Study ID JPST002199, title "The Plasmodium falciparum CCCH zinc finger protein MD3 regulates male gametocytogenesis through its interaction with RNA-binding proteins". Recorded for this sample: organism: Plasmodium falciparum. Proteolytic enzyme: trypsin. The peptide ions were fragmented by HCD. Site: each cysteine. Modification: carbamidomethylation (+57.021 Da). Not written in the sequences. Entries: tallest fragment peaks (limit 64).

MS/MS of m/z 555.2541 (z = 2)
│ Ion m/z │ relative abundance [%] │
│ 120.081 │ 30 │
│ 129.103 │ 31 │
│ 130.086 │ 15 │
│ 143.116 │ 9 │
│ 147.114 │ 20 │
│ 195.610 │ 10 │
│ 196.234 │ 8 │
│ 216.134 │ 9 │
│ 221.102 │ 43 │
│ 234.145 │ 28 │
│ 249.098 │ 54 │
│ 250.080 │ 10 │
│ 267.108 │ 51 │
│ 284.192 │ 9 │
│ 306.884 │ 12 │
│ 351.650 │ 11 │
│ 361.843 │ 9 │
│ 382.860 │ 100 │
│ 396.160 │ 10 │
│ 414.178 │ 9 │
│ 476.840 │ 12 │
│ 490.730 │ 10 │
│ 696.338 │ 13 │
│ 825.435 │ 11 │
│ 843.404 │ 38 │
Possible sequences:
1. EHFNNSFSK [99%]
Mods: none
Elemental formula: C49H68N14O16
Theoretical neutral mass: 1108.4938 Da
Precursor mass error: -0.1 ppm
Explained intensity: 57%
Neutral mass: 1108.494 Da
Stretches of unproven order: N4-F7
Peaks accounted for: 120.081 = Imm-F, 129.103 = y1-H2O, 130.086 = y1-NH3, 147.114 = y1, 216.134 = y2-H2O, 234.145 = y2, 249.098 = b2-H2O, 267.108 = b2, 396.160 = b3-H2O, 414.178 = b3, 490.730 = y8++, 696.338 = y6, 843.404 = y7